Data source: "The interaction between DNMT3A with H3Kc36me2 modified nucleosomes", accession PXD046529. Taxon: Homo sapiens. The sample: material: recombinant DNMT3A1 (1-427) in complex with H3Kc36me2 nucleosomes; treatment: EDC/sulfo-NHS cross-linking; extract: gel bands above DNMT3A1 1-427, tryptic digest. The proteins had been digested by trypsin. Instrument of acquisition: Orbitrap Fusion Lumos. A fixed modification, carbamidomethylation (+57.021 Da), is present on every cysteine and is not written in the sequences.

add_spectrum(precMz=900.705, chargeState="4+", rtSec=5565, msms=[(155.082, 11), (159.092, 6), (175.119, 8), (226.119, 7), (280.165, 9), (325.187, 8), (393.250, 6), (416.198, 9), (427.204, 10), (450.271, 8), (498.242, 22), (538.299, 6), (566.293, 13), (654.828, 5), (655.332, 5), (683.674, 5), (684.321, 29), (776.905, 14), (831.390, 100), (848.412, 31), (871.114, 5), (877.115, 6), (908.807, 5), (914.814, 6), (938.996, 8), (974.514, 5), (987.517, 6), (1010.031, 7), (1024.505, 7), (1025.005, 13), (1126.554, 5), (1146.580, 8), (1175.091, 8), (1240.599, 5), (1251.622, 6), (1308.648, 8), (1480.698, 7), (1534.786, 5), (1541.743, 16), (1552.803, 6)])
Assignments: 175.119 [y1 +R], 427.204 [y3 +HD], 498.242 [y4 +A], 684.321 [y5 +W], 831.390 [y6 +F], 416.198 [y6++], 1251.622 [y10], 1308.648 [y11 +G], 654.828 [y11++], 1480.698 [y13 +GD], 1024.505 [y19++], 566.293 [b5], 1552.803 [b13], 776.905 [b13++], 938.996 [b16++ +PQV], 974.514 [b17++ +A], 1010.031 [b18++ +A], 1146.580 [b21++ +TGD], 1175.091 [b22++ +G], 848.412 [b24+++ +PD[Dehydrated]], 1534.786 [b13-H2O], 538.299 [a5], 155.082 [internal-GP], 226.119 [internal-PQ], 325.187 [internal-PQV], 159.092 [imm(W)], 655.332 [y11++ iso1], 1025.005 [y19++ iso1]
Best hit: VTVEHPDKLEEKFPQVAATGDGPD[Dehydrated]IIFWAHDR
Est. probability: 0.35
Other possibilities: something unlisted, probability 0.65